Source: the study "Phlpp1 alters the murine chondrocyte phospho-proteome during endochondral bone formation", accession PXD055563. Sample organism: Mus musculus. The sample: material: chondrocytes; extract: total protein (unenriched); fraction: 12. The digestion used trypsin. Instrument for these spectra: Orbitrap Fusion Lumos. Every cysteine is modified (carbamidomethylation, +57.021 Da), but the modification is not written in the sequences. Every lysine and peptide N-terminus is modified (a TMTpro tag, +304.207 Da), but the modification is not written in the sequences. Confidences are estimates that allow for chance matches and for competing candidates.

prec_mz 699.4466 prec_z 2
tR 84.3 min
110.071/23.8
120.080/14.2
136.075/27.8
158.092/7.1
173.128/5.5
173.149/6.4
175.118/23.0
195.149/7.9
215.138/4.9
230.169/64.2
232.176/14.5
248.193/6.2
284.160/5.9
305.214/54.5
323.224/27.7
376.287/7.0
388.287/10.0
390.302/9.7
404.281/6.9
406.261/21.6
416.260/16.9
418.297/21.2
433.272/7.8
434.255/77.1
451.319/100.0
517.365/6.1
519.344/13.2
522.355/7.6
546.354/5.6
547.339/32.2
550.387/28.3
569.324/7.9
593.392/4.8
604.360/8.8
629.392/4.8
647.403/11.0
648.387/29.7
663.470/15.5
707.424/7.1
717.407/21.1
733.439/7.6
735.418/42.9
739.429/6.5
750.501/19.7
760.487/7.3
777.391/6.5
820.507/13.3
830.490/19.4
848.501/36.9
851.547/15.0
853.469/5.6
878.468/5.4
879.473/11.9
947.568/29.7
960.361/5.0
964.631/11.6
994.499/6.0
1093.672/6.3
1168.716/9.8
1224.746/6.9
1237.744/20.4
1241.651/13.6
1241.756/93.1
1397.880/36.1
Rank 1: ELTSLVK
Est. probability: 0.99
Competing matches: n/a
Chemical formula: C51[13C]14H114N10[15N]4O18
Share of listed intensity explained: 52%
Measured neutral mass: 1396.879 Da
Assignments:
y1: 451.319
y2: 550.387
y3: 663.470
y4: 750.501
y5: 851.547
y6: 964.631
b1: 434.255
b2: 547.339
b3: 648.387
b4: 735.418
b5: 848.501
b6: 947.568
b4-H2O: 717.407
b5-H2O: 830.490
a1: 406.261
a2: 519.344
a4: 707.424
a5: 820.507
parent: 1397.880
int LT: 215.138
intact tag: 305.214